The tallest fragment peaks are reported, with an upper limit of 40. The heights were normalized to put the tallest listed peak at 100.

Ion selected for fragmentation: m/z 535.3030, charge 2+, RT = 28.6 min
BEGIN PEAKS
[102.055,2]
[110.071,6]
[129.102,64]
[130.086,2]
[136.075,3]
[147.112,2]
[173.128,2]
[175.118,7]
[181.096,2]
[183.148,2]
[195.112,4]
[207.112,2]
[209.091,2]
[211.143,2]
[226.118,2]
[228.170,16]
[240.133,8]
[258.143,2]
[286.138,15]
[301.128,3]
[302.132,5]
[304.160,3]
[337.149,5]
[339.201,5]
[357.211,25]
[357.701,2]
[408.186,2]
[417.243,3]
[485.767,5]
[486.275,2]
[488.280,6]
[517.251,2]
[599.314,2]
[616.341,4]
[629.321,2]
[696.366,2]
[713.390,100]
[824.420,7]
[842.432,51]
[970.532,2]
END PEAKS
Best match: VKEPQAIER [near certain, 99%]
Modified residues: none; Calculated monoisotopic mass: 1068.5928 Da; Error: -1.2 ppm; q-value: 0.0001; Source protein: Alanine dehydrogenase (VC_1905, Q9KQU3); Protein positions: 74-82; Species: Vibrio cholerae; Neutral mass: 1068.591 Da
Peak identities:
102.055,immonium E
175.118,y1
211.143,b2-17
226.118,int PQ
228.170,b2
240.133,int KE-18
258.143,int KE
304.160,y2
339.201,b3-18
357.211,b3
417.243,y3
485.767,y8^2
488.280,y4
599.314,y5-17
616.341,y5
696.366,y6-17
713.390,y6
824.420,y7-18
842.432,y7
970.532,y8

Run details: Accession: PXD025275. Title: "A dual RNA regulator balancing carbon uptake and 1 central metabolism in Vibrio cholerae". Source species: Vibrio cholerae O1 biovar El Tor str. N16961. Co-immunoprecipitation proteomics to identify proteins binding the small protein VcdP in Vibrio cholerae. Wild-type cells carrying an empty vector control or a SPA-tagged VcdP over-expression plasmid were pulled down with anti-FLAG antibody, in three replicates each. Recorded for this sample: material: cell lysate immunoprecipitate; genotype: wild type with SPA-tagged vcdP over-expression plasmid; treatment: anti-FLAG pull-down; medium: LB; time: mid-log phase. Enzyme used for proteolysis: trypsin. MS instrument: Q Exactive Plus | fragmentation: HCD.